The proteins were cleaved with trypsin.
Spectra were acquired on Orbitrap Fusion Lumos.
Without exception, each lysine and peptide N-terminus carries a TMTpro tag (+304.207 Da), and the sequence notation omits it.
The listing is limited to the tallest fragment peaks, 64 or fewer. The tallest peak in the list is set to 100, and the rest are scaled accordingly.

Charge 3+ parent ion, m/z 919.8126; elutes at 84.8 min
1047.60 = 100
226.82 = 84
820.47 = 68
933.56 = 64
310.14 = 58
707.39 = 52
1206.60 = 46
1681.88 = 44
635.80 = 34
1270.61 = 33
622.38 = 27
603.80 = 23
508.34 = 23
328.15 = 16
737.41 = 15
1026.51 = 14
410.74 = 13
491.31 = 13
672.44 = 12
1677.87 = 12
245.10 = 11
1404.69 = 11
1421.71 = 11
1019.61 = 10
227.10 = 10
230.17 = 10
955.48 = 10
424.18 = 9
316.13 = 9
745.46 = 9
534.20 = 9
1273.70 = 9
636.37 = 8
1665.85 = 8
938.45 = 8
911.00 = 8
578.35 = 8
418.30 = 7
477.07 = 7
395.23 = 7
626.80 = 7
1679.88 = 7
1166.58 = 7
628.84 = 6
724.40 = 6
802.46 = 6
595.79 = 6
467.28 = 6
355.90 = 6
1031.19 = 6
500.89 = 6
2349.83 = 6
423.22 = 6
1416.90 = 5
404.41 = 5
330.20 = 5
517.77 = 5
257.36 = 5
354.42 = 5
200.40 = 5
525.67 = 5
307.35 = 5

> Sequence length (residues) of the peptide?
Number of residues: 19.

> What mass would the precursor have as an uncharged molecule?
The m/z less the proton mass (1.00728), all multiplied by 3, is 2756.416 Da.

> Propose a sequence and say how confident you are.
SVSELLNPETLPM(ox)AW(diox)DNGK
Chance of being right: 85%
Runners-up: SVSELLNPETLP(ox)MAW(diox)DNGK, probability 5%
The site of the modification is ambiguous.

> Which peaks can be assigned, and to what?
508.34: y2
622.38: y3
737.41: y4
955.48: y5
1026.51: y6
1270.61: y8
635.80: y8^2+
491.31: b2
578.35: b3
707.39: b4
820.47: b5
933.56: b6
1047.60: b7
1273.70: b9
938.45: y5-17
1206.60: y8-64
603.80: y8-64^2+
626.80: y8-18^2+
802.46: b5-18
1019.61: a7
227.10: int PE
245.10: int PM(ox)
310.14: int PET-18
316.13: int PM(ox)A
328.15: int PET
534.20: int PM(ox)AW(diox)

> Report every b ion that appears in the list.
b2, b3, b4, b5, b6, b7 and b9.

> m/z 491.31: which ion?
That peak, m/z 491.31, is b2: the first 2 residues (SV), charge 1+.

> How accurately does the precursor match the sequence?
Expected m/z 919.8135; deviation -1.0 ppm.